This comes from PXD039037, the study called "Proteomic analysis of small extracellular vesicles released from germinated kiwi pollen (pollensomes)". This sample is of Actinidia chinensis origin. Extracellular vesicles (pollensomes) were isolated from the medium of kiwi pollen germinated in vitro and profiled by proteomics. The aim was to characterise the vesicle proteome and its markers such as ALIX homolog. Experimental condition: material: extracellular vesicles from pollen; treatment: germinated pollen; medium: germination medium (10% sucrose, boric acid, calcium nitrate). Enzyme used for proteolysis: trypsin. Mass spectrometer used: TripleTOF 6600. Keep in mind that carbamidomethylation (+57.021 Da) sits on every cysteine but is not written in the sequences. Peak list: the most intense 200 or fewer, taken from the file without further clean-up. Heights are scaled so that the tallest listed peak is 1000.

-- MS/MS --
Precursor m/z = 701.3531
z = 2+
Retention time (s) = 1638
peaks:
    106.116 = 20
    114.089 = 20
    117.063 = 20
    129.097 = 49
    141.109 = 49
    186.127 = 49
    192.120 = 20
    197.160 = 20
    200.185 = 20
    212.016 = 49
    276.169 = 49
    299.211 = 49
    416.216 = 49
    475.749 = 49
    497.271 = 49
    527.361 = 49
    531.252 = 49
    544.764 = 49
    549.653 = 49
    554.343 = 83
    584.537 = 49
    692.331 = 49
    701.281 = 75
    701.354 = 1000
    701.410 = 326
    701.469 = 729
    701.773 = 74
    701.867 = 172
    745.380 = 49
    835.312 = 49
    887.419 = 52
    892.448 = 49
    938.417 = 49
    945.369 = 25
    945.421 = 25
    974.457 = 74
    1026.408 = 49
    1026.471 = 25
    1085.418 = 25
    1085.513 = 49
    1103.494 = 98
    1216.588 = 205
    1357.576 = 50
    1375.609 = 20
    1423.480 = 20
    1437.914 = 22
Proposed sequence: GKLESTEFSFTR
Posterior probability: 99%
Mods: none
Calculated monoisotopic mass: 1400.6936 Da
Mass error: -1.4 ppm
Intensity explained: 18%
Source protein: Protein CDI like (CEY00_Acc22238, A0A2R6PSY1)
Observed mass: 1400.692 Da
Assignments: {"186.13": "b(2)", "276.17": "y(2)", "299.21": "b(3)", "497.27": "b(5)-H2O", "745.38": "b(7)", "887.42": "y(7)", "892.45": "b(8)", "974.46": "y(8)", "1085.51": "y(9)-H2O", "1103.49": "y(9)", "1216.59": "y(10)"}